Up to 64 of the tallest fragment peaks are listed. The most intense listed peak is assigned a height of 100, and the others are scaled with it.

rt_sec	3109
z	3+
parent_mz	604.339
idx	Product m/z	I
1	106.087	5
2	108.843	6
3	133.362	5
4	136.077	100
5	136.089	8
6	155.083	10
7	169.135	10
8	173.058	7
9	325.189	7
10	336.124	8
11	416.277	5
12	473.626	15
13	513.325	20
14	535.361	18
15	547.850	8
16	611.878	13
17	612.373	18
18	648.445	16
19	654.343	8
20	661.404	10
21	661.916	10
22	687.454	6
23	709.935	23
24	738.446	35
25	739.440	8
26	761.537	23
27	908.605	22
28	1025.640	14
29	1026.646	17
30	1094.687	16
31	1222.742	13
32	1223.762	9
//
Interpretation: DGYGPVGAWFLLFK[Trimethyl]AK 75%; or DGYGPVGAWFLLFKAK[Trimethyl] 10%
Localization is not certain.
From protein: Adenylyl-sulfate reductase subunit alpha (aprA, A0A4P6HRV0); Location: 285-300
Marked peaks (best match): y4 = 535.361; y5 = 648.445; y6 = 761.537; y7 = 908.605; y8 = 1094.687; y8(2+) = 547.850; y10 = 1222.742; y10(2+) = 611.878; y11(2+) = 661.404; y12(2+) = 709.935; y13(2+) = 738.446; b2 = 173.058; b3 = 336.124; GP internal = 155.083; PVGA internal = 325.189; Y immonium = 136.077

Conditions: Experimental condition: material: cells; genotype: wild type; treatment: electron donor: methanol; dose: 20 mM; medium: sulfate basal medium with cobalt and vitamin B12; time: mid-exponential phase. The peptides come from proteins digested with trypsin. Acquisition details: instrument Orbitrap Exploris 480, fragmentation HCD.